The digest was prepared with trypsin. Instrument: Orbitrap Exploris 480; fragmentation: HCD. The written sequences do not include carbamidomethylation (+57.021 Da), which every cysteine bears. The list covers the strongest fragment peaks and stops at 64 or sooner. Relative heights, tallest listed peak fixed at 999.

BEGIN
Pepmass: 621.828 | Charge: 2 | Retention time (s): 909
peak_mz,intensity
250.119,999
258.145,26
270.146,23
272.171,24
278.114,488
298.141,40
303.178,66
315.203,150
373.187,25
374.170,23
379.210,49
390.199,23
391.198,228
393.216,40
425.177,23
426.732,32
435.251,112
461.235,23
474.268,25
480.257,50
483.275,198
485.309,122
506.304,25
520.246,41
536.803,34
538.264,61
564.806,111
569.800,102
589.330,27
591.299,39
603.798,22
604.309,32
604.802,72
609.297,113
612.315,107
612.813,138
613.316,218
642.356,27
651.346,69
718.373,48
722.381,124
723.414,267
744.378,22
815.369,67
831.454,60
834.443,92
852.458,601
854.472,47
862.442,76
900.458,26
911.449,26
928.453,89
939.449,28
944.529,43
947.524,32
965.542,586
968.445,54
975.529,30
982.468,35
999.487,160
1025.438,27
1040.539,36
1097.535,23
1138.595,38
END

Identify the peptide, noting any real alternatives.
NYIETHGIAPK (confidence 99%)

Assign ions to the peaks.
a2+ = 250.119; y8+ = 852.458; y9+ = 965.542; b2+ = 278.114; y7+ = 723.414; b3+ = 391.198; parent-NH3++ = 613.316; y9++ = 483.275; b9+ = 999.487; y3+ = 315.203; y5+ = 485.309; y10++ = 564.806; y8-H2O+ = 834.443; b8+ = 928.453; b7+ = 815.369; y6-NH3++ = 303.178; internal HGIA = 379.210; b4+ = 520.246; b9-NH3+ = 982.468; y9-H2O+ = 947.524; y8++ = 426.732; a8+ = 900.458; b3-H2O+ = 373.187; y9-H2O++ = 474.268; internal ETHG = 425.177; b3-NH3+ = 374.170

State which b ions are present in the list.
b2, b3, b4, b7, b8 and b9.